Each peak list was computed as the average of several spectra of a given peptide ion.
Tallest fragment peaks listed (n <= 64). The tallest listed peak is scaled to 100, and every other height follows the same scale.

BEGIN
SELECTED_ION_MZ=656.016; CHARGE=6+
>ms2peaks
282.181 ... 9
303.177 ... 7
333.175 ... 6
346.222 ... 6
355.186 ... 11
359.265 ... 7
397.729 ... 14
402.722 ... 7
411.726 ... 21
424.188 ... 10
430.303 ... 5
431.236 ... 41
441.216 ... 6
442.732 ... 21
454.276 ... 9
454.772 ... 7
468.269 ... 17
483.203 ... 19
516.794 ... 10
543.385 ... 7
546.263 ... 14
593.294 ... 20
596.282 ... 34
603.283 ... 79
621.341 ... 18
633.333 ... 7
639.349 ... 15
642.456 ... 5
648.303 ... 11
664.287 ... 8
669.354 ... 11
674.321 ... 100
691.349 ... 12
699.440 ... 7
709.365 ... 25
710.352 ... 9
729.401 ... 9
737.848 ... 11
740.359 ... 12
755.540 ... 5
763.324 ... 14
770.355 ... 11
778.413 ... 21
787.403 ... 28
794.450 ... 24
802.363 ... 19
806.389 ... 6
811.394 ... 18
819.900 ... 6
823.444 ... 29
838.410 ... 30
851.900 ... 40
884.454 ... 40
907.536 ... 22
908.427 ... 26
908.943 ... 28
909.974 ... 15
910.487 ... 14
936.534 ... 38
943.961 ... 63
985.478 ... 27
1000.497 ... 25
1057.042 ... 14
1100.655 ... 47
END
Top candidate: YIM(+15.99)MHAPTERLDEVIALLPGAERPTILPLAGDQQR - 0.75; else YIMM(+15.99)HAPTERLDEVIALLPGAERPTILPLAGDQQR - 0.15
Annotated peaks (best match):
m/z 674.32: y6
m/z 603.28: y5
m/z 943.96: b16^2
m/z 431.24: y3
m/z 884.45: y8
m/z 851.90: b14^2
m/z 787.40: y7
m/z 1000.50: b17^2
m/z 442.73: y8^2
m/z 802.36: b13^2
m/z 546.26: y4
m/z 1057.04: b18^2
m/z 763.32: b6
m/z 737.85: b12^2
m/z 424.19: b3
m/z 282.18: int(PLA)
m/z 303.18: y2

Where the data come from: Organism(s): Escherichia coli. MS2 fragmentation method: HCD.